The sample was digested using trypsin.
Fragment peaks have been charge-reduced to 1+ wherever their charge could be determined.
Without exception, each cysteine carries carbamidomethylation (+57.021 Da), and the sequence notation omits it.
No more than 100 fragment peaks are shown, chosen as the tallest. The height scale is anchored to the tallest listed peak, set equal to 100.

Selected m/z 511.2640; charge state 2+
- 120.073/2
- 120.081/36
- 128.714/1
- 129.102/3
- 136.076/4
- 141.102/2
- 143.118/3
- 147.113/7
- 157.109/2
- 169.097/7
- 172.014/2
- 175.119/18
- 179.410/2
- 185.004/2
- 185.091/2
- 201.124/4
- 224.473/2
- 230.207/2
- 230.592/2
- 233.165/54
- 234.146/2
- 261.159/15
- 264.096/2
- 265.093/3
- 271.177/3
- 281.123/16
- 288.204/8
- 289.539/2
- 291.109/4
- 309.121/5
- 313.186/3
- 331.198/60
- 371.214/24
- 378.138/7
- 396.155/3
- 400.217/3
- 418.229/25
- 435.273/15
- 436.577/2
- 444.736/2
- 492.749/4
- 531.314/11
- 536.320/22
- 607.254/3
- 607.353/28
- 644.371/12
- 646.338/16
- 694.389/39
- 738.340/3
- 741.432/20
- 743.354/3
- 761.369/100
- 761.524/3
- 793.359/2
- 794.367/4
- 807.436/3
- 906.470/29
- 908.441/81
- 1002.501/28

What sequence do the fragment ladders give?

The precursor's neutral mass is 1020.513 Da, given m/z 511.2640 and charge 2+.

Starting from water plus a proton (19.018), the y series reads from the C-terminus:
y1 147.113: +128.095 = K
y2 234.146: +87.033 = S
y3 331.198: +97.052 = P
y4 418.229: +87.031 = S
y5 531.314: +113.085 = L/I
y6 646.338: +115.024 = D
y7 761.369: +115.031 = D
y8 908.441: +147.072 = F
Spacing between the final y ion and MH+: 113.08 = L/I

The match is IFDDISPSK (calculated mass 1020.513 Da). The steps do not tell L from I, so the letters chosen there are not shown by the ladders.

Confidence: 99%
Marked peaks:
m/z 120.081: immonium F
m/z 129.102: y1-H2O+
m/z 147.113: y1+
m/z 185.091: internal SP
m/z 201.124: internal IS
m/z 233.165: a2+
m/z 234.146: y2+
m/z 261.159: b2+
m/z 313.186: y3-H2O+
m/z 331.198: y3+
m/z 400.217: y4-H2O+
m/z 418.229: y4+
m/z 531.314: y5+
m/z 646.338: y6+
m/z 743.354: y7-H2O+
m/z 761.369: y7+
m/z 908.441: y8+